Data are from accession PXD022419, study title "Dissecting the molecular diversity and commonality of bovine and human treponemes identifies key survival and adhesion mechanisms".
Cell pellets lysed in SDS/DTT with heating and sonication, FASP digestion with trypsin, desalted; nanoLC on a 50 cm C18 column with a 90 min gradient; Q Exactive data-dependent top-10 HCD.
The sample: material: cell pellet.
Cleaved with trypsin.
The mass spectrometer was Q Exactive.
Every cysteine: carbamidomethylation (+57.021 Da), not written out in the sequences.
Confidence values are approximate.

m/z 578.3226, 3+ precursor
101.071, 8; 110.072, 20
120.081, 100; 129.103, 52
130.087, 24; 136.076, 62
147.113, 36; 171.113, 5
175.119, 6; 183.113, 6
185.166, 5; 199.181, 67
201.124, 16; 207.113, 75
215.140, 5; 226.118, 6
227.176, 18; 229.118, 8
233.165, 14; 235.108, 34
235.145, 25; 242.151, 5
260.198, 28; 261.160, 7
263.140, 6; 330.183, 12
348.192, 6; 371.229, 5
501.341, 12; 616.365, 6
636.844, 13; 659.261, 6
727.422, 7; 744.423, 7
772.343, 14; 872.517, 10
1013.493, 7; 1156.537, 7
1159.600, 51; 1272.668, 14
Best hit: ILSFLGDDKQDLQLK
Certainty: 0.99
Mods: none; Calculated monoisotopic mass: 1731.9407 Da; Matched intensity: 79%; Cleavages seen: 9 of 14; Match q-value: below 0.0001; From protein: Signal recognition particle protein (ffh, A0A0B7GUU0)
Peak labels:
- 101.07: Imm-Q
- 120.08: Imm-F
- 129.10: y1-H2O
- 130.09: y1-NH3
- 147.11: y1
- 171.11: internal LG
- 183.11: internal LS-H2O
- 199.18: a2
- 201.12: internal LS
- 207.11: internal SF-CO
- 227.18: b2
- 229.12: internal DL
- 233.17: internal FL-CO
- 235.11: internal SF
- 242.15: internal LQ
- 260.20: y2
- 261.16: internal FL
- 330.18: internal LSF-H2O
- 348.19: internal LSF
- 371.23: y3-NH3
- 501.34: y4
- 616.37: y5
- 636.84: y11(2+)
- 744.42: y6
- 872.52: y7
- 1159.60: y10
- 1272.67: y11